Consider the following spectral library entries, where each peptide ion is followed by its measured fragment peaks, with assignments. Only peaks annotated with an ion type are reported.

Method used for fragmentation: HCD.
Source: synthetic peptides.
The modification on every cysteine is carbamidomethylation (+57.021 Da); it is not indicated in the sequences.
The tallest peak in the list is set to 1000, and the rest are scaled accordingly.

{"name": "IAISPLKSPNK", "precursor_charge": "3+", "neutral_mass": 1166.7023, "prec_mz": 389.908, "peaks": [[129.1024, 89, "y1-H2O"], [130.0864, 23, "y1-NH3"], [147.1130, 53, "y1"], [157.1337, 513, "a2"], [173.1286, 77, "int IS-CO"], [183.1492, 28, "int PL-CO"], [185.0921, 26, "int SP"], [185.1285, 422, "b2"], [201.1235, 101, "int IS"], [211.1441, 26, "int PL"], [272.1604, 96, "int AIS"], [298.1760, 25, "int ISP"], [339.2388, 33, "int PLK"], [358.2084, 64, "y3"], [383.2360, 48, "y7-H2O^2"], [383.7274, 51, "y7-NH3^2"], [392.2396, 959, "y7^2"], [426.2712, 42, "int SPLK"], [426.7507, 59, "y8-H2O^2"], [427.2458, 42, "y8-NH3^2"], [435.7557, 898, "y8^2"], [445.2404, 143, "y4"], [482.2974, 21, "b5"], [483.2932, 51, "y9-H2O^2"], [492.2979, 314, "y9^2"], [518.8110, 61, "y10-H2O^2"], [527.8165, 1000, "y10^2"], [573.3356, 130, "y5"], [637.3660, 18, "int PLKSPN"], [686.4197, 71, "y6"], [766.4511, 21, "y7-NH3"], [783.4725, 412, "y7"], [852.4963, 17, "y8-H2O"], [853.4808, 21, "y8-NH3"], [870.5046, 280, "y8"]]}
Conf.: 0.99

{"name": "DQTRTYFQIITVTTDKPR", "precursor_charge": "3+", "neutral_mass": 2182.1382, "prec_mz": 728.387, "peaks": [[120.0809, 290, "imm F"], [173.1286, 109, "int TV-CO"], [201.1233, 87, "int TV"], [272.1716, 117, "y2"], [359.1987, 89, "y6^2"], [400.2669, 499, "y3"], [456.7151, 89, "b7^2"], [459.2579, 120, "y8^2"], [515.2935, 92, "y4"], [515.7951, 103, "y9^2"], [520.7420, 283, "b8^2"], [577.2827, 123, "b9^2"], [616.3438, 227, "y5"], [717.3897, 661, "y6"], [765.3533, 244, "b6"], [816.4584, 382, "y7"], [912.4219, 334, "b7"], [917.5057, 1000, "y8"], [1030.5894, 444, "y9"], [1040.4803, 794, "b8"], [1125.5685, 223, "a9"], [1143.6720, 91, "y10"], [1153.5635, 421, "b9"]]}
Conf.: 0.99